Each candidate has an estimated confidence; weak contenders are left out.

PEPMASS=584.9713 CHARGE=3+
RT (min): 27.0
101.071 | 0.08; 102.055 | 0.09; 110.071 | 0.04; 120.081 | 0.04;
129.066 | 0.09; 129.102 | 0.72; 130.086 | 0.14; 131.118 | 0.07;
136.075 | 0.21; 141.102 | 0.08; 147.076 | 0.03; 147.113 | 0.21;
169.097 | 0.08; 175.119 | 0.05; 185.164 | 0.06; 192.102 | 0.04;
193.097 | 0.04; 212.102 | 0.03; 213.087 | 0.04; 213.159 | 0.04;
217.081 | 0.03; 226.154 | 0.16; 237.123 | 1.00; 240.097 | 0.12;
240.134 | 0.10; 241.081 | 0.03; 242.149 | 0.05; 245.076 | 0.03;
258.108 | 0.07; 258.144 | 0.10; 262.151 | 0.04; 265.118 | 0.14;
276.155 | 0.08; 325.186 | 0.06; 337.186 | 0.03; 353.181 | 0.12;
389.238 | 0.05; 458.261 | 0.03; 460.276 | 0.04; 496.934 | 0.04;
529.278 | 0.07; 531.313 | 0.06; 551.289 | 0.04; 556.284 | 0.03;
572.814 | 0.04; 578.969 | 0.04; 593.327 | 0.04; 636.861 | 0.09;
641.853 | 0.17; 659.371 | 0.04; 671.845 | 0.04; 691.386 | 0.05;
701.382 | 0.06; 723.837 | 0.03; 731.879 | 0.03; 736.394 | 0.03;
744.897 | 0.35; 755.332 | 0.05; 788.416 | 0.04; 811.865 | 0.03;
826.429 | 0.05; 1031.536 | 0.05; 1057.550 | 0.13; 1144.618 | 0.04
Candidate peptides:
  TYSEKLDKEQAALEK: 0.99
Calculated monoisotopic mass: 1751.8941 Da | Precursor mass error: -1.2 ppm | Backbone bonds with an ion: 13 of 14 | Observed mass: 1751.892 Da | Order taken from the database: D7-K8
Annotated peaks: 101.071: imm. Q; 102.055: imm. E; 129.102: y1-H2O; 130.086: y1-NH3; 136.075: imm. Y; 147.113: y1; 217.081: int. SE; 237.123: a2; 240.097: int. EQ-H2O; 258.108: int. EQ; 258.144: y2-H2O; 265.118: b2; 276.155: y2; 389.238: y3; 458.261: int. SEKL; 460.276: y4; 496.934: y13³⁺; 531.313: y5; 551.289: y14³⁺; 572.814: y10²⁺; 578.969: precursor-H2O³⁺; 636.861: y11²⁺; 659.371: y6; 701.382: y12²⁺; 744.897: y13²⁺; 788.416: y7; 826.429: y14²⁺; 1031.536: y9; 1144.618: y10

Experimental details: The sample was prepared from Homo sapiens. Experimental condition: method: strong cation exchange fractionation; extract: strong cation exchange peptide fraction; fraction: SCX fraction 5. The digesting enzyme was trypsin. Fragmentation mode: HCD.